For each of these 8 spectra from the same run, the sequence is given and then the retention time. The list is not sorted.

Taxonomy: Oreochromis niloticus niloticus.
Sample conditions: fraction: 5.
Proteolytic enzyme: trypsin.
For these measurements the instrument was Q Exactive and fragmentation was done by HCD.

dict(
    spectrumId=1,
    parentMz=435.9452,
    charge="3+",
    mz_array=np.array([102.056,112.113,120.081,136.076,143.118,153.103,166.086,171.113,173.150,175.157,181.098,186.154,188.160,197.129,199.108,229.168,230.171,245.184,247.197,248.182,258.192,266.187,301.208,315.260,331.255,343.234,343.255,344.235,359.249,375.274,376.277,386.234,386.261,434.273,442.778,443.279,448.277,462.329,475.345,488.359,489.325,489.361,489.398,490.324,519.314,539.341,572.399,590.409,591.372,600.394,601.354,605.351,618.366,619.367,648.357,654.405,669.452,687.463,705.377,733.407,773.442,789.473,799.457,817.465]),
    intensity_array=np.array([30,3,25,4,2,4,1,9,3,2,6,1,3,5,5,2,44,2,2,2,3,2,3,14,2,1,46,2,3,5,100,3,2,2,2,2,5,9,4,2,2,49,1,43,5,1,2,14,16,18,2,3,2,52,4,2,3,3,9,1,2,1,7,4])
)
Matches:
#1 [+229.1629]-LFEPTIK[+229.1629] (99%)
Fragment assignments: 376.28 -> y1; 619.37 -> b3; 489.36 -> y2; 343.26 -> b1; 230.17 -> intact tag; 490.32 -> b2; 102.06 -> imm. E; 120.08 -> imm. F; 591.37 -> a3; 590.41 -> y3; 315.26 -> a1; 171.11 -> internal PT-CO; 462.33 -> a2; 799.46 -> b5-H2O; 181.10 -> internal PT-H2O; 199.11 -> internal PT; 817.47 -> b5; 687.46 -> y4; 669.45 -> y4-H2O; 359.25 -> y1-NH3; 572.40 -> y3-H2O; 601.35 -> b3-H2O; 344.24 -> y4 2+; 245.18 -> y2 2+; 789.47 -> a5
Elution time: 61.8 minutes

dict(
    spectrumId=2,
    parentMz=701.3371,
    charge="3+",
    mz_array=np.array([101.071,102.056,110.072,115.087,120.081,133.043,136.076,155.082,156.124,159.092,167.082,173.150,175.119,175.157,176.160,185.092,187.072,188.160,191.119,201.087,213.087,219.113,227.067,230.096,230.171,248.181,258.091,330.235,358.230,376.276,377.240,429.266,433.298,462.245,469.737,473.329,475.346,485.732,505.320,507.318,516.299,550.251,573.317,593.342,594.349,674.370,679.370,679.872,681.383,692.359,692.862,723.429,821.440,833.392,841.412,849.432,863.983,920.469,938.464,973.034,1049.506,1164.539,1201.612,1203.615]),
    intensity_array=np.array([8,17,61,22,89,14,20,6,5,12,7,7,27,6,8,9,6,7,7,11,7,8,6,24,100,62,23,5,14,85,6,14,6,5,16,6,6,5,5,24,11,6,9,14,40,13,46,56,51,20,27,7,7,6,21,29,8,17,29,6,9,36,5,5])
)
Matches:
#1 [+229.1629]-QASGEFAEDPC[+57.0215]SSMK[+229.1629] (99%)
Fragment assignments: 230.17 -> intact tag; 120.08 -> imm. F; 376.28 -> y1; 681.38 -> y4; 594.35 -> y3; 1164.54 -> b9; 849.43 -> b6; 938.46 -> y6; 507.32 -> y2; 841.41 -> y5; 920.47 -> b7; 102.06 -> imm. E; 469.74 -> y6 2+; 429.27 -> b2; 358.23 -> b1; 133.04 -> imm. C(cam); 516.30 -> b3; 1049.51 -> b8; 573.32 -> b4; 101.07 -> imm. Q; 821.44 -> a6; 330.24 -> a1
Elution time: 47.6 minutes

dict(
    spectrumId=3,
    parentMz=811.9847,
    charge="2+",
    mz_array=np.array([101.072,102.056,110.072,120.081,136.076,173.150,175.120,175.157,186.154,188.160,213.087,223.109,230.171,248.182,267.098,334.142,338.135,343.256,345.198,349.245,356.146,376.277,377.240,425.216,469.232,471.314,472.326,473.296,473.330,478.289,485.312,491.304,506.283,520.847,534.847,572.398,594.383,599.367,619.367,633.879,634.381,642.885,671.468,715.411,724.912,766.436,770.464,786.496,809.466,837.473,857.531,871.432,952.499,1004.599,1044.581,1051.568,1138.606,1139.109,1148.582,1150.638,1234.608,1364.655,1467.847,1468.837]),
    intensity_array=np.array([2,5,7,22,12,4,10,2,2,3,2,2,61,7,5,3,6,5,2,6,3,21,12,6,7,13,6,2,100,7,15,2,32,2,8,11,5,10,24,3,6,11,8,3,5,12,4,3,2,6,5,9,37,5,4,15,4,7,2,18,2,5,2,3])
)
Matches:
#1 [+229.1629]-FELFADVVPK[+229.1629] (99%)
Fragment assignments: 473.33 -> y2; 230.17 -> intact tag; 952.50 -> b6; 506.28 -> b2; 619.37 -> b3; 120.08 -> imm. F; 376.28 -> y1; 1150.64 -> b8; 1051.57 -> b7; 377.24 -> b1; 766.44 -> b4; 572.40 -> y3; 671.47 -> y4; 478.29 -> a2; 349.25 -> a1; 837.47 -> b5; 102.06 -> imm. E; 857.53 -> y6; 1004.60 -> y7; 786.50 -> y5; 334.14 -> internal FAD
Elution time: 85.1 minutes

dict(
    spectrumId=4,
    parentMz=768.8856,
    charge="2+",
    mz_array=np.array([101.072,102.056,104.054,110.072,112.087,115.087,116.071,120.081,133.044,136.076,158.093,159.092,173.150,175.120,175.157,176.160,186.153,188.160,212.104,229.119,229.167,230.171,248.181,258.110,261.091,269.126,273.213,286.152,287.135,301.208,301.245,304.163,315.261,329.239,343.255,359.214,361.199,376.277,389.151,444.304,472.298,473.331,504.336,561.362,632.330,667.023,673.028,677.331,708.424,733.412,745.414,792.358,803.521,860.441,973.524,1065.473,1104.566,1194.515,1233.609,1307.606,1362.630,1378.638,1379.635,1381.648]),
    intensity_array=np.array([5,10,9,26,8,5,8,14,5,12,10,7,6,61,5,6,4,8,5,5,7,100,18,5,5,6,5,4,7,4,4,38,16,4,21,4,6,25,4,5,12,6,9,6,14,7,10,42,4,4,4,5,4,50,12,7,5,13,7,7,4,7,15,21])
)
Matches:
#1 [+229.1629]-IEC[+57.0215]IDIMEER (99%)
Fragment assignments: 230.17 -> intact tag; 175.12 -> y1; 860.44 -> b5; 677.33 -> y5; 304.16 -> y2; 343.26 -> b1; 315.26 -> a1; 632.33 -> b3; 1194.52 -> y9; 973.52 -> b6; 472.30 -> b2; 158.09 -> y1-NH3; 102.06 -> imm. E; 104.05 -> imm. M; 112.09 -> imm. R-NH3; 1065.47 -> y8; 1233.61 -> b8; 287.14 -> y2-NH3; 133.04 -> imm. C(cam); 1104.57 -> b7; 229.12 -> internal ID; 792.36 -> y6; 261.09 -> internal ME; 444.30 -> a2; 389.15 -> internal C[+57.0215]ID; 745.41 -> b4; 286.15 -> y2-H2O
Elution time: 65.9 minutes

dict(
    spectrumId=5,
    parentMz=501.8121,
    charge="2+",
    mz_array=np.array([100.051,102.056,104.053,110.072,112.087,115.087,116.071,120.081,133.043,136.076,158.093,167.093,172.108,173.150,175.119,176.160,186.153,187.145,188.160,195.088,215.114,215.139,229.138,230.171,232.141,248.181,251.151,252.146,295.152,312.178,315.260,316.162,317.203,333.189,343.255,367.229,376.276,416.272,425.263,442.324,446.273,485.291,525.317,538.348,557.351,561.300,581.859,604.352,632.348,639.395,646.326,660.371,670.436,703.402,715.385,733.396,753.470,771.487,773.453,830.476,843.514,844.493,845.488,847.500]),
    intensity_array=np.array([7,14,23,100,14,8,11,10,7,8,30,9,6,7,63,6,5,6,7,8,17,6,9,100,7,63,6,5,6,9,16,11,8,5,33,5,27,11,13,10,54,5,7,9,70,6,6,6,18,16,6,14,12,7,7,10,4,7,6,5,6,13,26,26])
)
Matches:
#1 [+229.1629]-LVDITGR (99%)
Fragment assignments: 230.17 -> intact tag; 557.35 -> b3; 175.12 -> y1; 446.27 -> y4; 343.26 -> b1; 158.09 -> y1-NH3; 215.11 -> y2-NH3; 315.26 -> a1; 112.09 -> imm. R-NH3; 660.37 -> y6; 670.44 -> b4; 316.16 -> y3-NH3; 442.32 -> b2; 771.49 -> b5; 232.14 -> y2; 561.30 -> y5; 333.19 -> y3; 753.47 -> b5-H2O
Elution time: 48.6 minutes

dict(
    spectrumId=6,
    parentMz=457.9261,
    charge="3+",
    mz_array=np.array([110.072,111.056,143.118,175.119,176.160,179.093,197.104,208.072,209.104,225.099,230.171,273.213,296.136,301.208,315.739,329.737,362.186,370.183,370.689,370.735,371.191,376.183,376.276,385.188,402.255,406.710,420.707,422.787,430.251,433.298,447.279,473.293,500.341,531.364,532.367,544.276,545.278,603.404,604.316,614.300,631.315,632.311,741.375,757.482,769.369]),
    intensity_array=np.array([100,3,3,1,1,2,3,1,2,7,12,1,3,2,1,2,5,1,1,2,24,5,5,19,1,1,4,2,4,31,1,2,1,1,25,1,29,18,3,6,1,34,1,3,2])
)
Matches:
#1 [+229.1629]-AEDSHAVGK[+229.1629] (99%)
Fragment assignments: 110.07 -> imm. H; 632.31 -> b4; 433.30 -> y2; 545.28 -> b3; 532.37 -> y3; 385.19 -> b5 2+; 603.40 -> y4; 230.17 -> intact tag; 225.10 -> internal SH; 614.30 -> b4-H2O; 376.18 -> b5-H2O 2+; 376.28 -> y1; 420.71 -> b6 2+; 430.25 -> b2; 604.32 -> a4; 197.10 -> internal SH-CO; 296.14 -> internal SHA; 301.21 -> b1; 209.10 -> internal HA; 370.74 -> y5 2+; 769.37 -> b5; 741.38 -> a5; 273.21 -> a1; 402.26 -> a2
Elution time: 16.2 minutes

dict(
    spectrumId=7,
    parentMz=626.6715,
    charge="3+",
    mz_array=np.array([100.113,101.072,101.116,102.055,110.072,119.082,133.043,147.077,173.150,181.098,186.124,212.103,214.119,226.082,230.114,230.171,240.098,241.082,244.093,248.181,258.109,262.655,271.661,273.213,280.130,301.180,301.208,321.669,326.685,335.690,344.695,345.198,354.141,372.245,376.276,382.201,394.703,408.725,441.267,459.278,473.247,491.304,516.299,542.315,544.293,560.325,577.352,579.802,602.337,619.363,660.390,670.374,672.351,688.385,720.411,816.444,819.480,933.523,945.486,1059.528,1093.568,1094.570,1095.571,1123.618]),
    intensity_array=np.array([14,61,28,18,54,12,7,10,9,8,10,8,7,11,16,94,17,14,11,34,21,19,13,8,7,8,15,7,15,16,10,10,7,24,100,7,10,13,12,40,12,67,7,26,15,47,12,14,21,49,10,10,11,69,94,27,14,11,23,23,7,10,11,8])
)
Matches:
#1 [+229.1629]-AASTQQENVTQDK[+229.1629] (99%)
Fragment assignments: 376.28 -> y1; 230.17 -> intact tag; 720.41 -> y4; 688.39 -> b5; 491.30 -> y2; 101.07 -> imm. Q; 619.36 -> y3; 560.33 -> b4; 459.28 -> b3; 816.44 -> b6; 542.32 -> b4-H2O; 372.25 -> b2; 945.49 -> b7; 1059.53 -> b8; 258.11 -> internal QE; 602.34 -> y3-NH3; 102.06 -> imm. E; 240.10 -> internal QE-H2O; 230.11 -> internal TQ; 301.21 -> b1; 819.48 -> y5; 441.27 -> b3-H2O; 244.09 -> internal EN; 226.08 -> internal EN-H2O; 933.52 -> y6; 660.39 -> a5; 186.12 -> internal NV-CO; 670.37 -> b5-H2O; 273.21 -> a1; 212.10 -> internal TQ-H2O; 301.18 -> y3-H2O 2+; 214.12 -> internal NV
Elution time: 27.5 minutes

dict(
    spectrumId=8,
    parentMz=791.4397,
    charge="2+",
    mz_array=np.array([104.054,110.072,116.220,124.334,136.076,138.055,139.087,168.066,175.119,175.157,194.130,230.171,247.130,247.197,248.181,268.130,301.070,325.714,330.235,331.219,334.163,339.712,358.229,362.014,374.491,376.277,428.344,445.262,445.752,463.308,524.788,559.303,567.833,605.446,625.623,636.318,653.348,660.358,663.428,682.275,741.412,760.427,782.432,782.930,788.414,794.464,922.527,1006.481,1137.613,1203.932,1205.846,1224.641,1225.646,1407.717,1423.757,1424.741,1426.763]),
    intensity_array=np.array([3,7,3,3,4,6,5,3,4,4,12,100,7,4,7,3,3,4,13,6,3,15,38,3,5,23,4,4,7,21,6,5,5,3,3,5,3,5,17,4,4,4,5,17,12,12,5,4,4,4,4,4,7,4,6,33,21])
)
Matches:
#1 [+229.1629]-QSNTQMSLSK[+229.1629] (99%)
Fragment assignments: 230.17 -> intact tag; 358.23 -> b1; 376.28 -> y1; 463.31 -> y2; 782.93 -> precursor-NH3 2+; 663.43 -> y4; 330.24 -> a1; 788.41 -> b5; 794.46 -> y5; 782.43 -> precursor-H2O 2+; 660.36 -> b4; 922.53 -> y6; 559.30 -> b3; 1224.64 -> y9; 445.26 -> b2; 1006.48 -> b7; 1137.61 -> y8; 104.05 -> imm. M
Elution time: 36.3 minutes